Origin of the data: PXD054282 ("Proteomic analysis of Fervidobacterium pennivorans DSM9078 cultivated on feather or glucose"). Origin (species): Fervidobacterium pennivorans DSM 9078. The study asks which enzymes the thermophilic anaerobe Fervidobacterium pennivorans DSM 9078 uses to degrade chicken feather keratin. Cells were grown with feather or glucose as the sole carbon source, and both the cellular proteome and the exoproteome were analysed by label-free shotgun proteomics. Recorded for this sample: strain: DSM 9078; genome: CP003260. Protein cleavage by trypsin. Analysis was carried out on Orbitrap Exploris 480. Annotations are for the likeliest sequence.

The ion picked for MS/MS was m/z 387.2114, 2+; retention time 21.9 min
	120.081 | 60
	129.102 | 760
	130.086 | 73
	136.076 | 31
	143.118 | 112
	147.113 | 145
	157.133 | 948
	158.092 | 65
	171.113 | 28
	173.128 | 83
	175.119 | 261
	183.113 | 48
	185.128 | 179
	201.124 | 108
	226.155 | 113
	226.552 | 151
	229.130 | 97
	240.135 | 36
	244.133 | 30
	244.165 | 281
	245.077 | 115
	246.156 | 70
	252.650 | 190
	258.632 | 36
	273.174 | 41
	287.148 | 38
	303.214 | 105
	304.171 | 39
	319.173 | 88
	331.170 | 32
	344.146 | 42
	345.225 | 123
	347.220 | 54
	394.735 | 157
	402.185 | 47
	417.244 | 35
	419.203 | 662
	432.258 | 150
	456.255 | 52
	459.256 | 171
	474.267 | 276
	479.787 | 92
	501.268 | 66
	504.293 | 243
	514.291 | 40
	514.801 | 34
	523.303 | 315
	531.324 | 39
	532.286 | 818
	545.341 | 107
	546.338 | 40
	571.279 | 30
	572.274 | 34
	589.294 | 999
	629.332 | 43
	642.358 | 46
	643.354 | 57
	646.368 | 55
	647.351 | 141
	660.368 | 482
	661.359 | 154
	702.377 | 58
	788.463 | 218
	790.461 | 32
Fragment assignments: {"a(2)": 157.133, "y(1)-NH3": 158.092, "y(1)": 175.119, "b(2)": 185.128, "y(2)-NH3": 229.130, "y(2)": 246.156, "int DEV": 344.146, "y(3)": 345.225, "y(4)-H2O": 456.255, "y(4)": 474.267, "y(5)-H2O": 571.279, "y(5)": 589.294, "y(6)": 702.377}
What it could be: {"ALDEVAR": "99%"}
Modifications: none
Formula: C32H56N10O12
Monoisotopic mass: 772.4079 Da
Backbone bonds with an ion: 6 of 6
Source protein: D-Lysine 5,6-aminomutase alpha subunit (Ferpe_0545, H9UAZ0)
Position in protein: 222-228
Precursor neutral mass: 772.408 Da
Order not fixed by the main ion series: none
Probable co-eluting peptide: LSGIKDIERK, 3+, precursor 386.90. Ions: y(1) 147.113, b(2) 201.124, y(2) 303.214, y(3) 432.258, y(4) 545.341, y(5) 660.368, y(6) 788.463